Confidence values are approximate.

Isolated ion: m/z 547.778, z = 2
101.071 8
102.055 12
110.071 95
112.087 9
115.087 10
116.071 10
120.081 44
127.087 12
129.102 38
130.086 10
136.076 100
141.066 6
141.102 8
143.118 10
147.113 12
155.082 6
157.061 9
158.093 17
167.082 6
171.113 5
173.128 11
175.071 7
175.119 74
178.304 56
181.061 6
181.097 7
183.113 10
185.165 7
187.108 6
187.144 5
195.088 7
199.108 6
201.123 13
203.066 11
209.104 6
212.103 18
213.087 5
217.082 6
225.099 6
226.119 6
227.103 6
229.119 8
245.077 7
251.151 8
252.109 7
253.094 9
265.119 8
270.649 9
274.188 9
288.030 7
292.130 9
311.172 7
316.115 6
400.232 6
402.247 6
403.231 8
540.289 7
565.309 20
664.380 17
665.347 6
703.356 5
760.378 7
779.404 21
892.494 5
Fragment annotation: y1 = 175.119 | y2 = 274.188 | y3 = 402.247 | y4 = 565.309 | y5 = 664.380 | y6 = 779.404 | y7 = 892.494 | b2 = 203.066 | y1-17 = 158.093 | a2 = 175.071 | Q immonium = 101.071 | R-17 immonium = 112.087 | Y immonium = 136.076
Peptide candidates:
1. SDIDVYQVR (prob. 99%)
Chemical formula: C47H75N13O17
Calculated mass: 1093.5404 Da
Intensity explained: 33%
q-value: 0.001
Protein: 26S proteasome non-ATPase regulatory subunit 9 (O3P69_020018, A0AAW0TKN7)
Protein positions: 148-156
Organism: Scylla paramamosain
Neutral mass: 1093.541 Da
Residues the ladder does not order: S1-D2

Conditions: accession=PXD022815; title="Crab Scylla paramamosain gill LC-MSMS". Biological source: Scylla paramamosain. Enzyme used for proteolysis: trypsin. Note that the data were acquired on Orbitrap Fusion Lumos with HCD fragmentation.